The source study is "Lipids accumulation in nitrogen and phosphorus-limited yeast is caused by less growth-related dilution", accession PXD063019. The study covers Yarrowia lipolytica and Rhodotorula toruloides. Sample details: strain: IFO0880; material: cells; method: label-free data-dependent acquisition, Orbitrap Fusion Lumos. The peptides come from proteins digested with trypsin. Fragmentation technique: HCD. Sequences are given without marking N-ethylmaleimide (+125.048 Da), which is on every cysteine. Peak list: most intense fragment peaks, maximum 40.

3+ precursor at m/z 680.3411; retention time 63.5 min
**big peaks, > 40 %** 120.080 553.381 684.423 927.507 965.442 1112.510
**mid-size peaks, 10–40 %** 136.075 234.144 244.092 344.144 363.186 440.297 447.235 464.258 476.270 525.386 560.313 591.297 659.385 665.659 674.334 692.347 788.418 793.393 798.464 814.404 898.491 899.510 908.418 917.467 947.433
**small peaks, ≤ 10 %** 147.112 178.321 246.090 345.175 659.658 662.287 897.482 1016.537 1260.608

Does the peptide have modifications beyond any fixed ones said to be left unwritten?
Modifications to report: none.

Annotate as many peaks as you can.
y9 965.442; b8 927.507; b5 553.381; immonium F 120.080; b6 684.423; y10 1112.510; b7 798.464; b4 440.297; y8 908.418; y7 793.393; y6 692.347; b8^2 464.258; a8 899.510; y2 234.144; y9-H2O 947.433; int. NE 244.092; y3 363.186; y5 591.297; b12^2 674.334; a5 525.386; y4 476.270; int. MN 246.090; y1 147.112; y3-H2O 345.175

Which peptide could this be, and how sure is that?
RIAVIMNEFGDTTDIESK [99%]

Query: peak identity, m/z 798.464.
The annotation at m/z 798.464 is b7, which stands for the first 7 residues (RIAVIMN), charge 1+.

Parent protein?
COBW domain containing protein 2 (Rt10032_c07g3215, A0A511KFP7, Rhodotorula toruloides), residues 60 to 77; number of other genes with the same peptide: 2.

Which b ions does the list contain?
b4, b5, b6, b7, b8 and b12.